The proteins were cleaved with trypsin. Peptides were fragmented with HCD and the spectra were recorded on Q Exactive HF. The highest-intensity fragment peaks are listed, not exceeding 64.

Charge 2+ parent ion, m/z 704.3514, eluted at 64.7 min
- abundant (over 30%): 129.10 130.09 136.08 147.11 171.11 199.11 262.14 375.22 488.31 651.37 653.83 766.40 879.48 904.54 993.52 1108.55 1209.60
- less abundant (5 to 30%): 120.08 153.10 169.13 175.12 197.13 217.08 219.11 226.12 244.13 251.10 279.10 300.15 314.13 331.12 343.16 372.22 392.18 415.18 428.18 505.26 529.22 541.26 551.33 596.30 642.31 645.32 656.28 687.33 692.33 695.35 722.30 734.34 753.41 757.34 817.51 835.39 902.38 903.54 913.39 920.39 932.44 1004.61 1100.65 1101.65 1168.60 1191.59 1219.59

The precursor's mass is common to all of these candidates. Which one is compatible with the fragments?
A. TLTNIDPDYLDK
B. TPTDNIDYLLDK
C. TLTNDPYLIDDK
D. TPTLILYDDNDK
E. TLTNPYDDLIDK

Choice B, TPTDNIDYLLDK. Ion types: b and y; matched: 4 for A, 18 for B, 5 for C, 7 for D and 6 for E.

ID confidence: 99%
Peak labels: [(171.11, "a2"), (653.83, "y11++"), (1209.60, "y10"), (262.14, "y2"), (766.40, "y6"), (199.11, "b2"), (1108.55, "y9"), (375.22, "y3"), (147.11, "y1"), (651.37, "y5"), (129.10, "y1-H2O"), (136.08, "immonium Y"), (993.52, "y8"), (488.31, "y4"), (130.09, "y1-NH3"), (879.48, "y7"), (757.34, "b7"), (314.13, "internal PTD"), (695.35, "prec-H2O++"), (251.10, "internal DY-CO"), (656.28, "internal PTDNID"), (392.18, "internal IDY"), (415.18, "b4"), (541.26, "internal PTDNI"), (428.18, "internal PTDN"), (529.22, "b5"), (505.26, "internal IDYL"), (920.39, "b8"), (244.13, "y2-H2O"), (300.15, "b3"), (217.08, "internal TD"), (331.12, "internal TDN"), (645.32, "y11-NH3++"), (279.10, "internal DY"), (343.16, "internal DNI"), (1191.59, "y10-H2O"), (902.38, "b8-H2O"), (596.30, "y10-H2O++"), (642.31, "b6")]